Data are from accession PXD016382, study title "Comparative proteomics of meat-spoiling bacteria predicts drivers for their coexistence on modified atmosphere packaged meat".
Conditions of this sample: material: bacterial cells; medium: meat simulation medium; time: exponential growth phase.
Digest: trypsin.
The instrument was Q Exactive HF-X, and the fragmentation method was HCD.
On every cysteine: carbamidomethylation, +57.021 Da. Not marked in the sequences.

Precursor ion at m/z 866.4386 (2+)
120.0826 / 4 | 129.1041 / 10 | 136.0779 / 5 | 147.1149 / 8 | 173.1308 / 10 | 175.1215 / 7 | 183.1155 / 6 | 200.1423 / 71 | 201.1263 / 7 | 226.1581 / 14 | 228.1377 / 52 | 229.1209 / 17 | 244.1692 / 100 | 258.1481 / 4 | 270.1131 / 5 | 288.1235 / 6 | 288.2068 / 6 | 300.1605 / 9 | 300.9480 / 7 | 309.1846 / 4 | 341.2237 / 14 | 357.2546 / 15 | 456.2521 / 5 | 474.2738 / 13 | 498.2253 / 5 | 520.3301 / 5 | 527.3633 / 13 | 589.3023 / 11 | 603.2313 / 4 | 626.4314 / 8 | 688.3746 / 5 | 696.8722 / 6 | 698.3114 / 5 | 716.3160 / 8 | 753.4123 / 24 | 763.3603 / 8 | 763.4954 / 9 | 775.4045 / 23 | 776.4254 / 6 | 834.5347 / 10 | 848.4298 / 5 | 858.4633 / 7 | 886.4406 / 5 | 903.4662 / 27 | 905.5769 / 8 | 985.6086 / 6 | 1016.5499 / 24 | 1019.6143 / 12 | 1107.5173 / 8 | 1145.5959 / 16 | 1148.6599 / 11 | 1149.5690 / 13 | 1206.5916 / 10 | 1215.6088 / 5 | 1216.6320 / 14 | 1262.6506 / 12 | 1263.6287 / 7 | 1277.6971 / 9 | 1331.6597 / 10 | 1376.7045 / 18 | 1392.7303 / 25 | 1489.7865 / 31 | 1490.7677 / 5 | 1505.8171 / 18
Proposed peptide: LDATDAEIQSVN(deam)GELR, probability 99%
Modified residues: deamidation on N12
Formula: C71H118N20O30
Monoisotopic mass: 1730.8323 Da
Precursor error: +17.5 ppm
Explained intensity: 26%
Bonds covered: 13 of 15
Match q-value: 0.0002
Observed mass: 1730.863 Da
Residues the ladder does not order: L1-D2, G13-E14
Explained peaks: y(8) (903.4662) | y(9) (1016.5499) | y(7) (775.4045) | b(2) (229.1209) | y(10) (1145.5959) | y(11) (1216.6320) | y(4) (474.2738) | y(5) (589.3023) | y(12) (1331.6597) | b(3) (300.1605) | b(7) (716.3160) | a(2) (201.1263) | y(1) (175.1215) | int. DAT (288.1235) | y(2) (288.2068) | y(8)-NH3 (886.4406) | y(6) (688.3746) | int. DAT-H2O (270.1131) | b(5)-H2O (498.2253) | b(7)-H2O (698.3114)